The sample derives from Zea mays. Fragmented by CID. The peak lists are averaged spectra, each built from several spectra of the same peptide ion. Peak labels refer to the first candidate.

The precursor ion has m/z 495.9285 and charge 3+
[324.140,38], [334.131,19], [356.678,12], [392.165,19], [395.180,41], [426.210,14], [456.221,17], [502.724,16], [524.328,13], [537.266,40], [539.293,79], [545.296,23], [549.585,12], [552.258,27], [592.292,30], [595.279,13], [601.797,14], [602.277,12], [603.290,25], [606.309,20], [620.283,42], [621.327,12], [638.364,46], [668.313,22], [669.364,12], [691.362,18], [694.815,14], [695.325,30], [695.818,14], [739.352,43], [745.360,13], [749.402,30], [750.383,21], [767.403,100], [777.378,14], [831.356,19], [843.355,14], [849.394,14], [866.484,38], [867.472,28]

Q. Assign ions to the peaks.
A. y3 +NHR = 426.210, y4 +L = 539.293, y5 +V = 638.364, y6 +E = 767.403, y7 +V = 866.484, b2 +HW = 324.140, b3 +A = 395.180, b5 +PQ = 620.283, y5-NH3 = 621.327, y6-H2O = 749.402, y6-NH3 = 750.383, b5-H2O = 602.277, b7-NH3 = 831.356, a5 = 592.292, y7 M+1 = 867.472

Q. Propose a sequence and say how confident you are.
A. HWAPQVEVLNHR
Chance of being right: 99%
Other contenders: none close

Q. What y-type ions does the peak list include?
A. y3, y4, y5, y6 and y7.

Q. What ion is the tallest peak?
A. m/z 767.403 = y6; the last 6 residues (EVLNHR), charge 1+.

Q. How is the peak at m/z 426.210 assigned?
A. What appears at m/z 426.210 is y3, namely the last 3 residues (NHR), charge 1+.

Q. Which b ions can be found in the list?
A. b2, b3 and b5.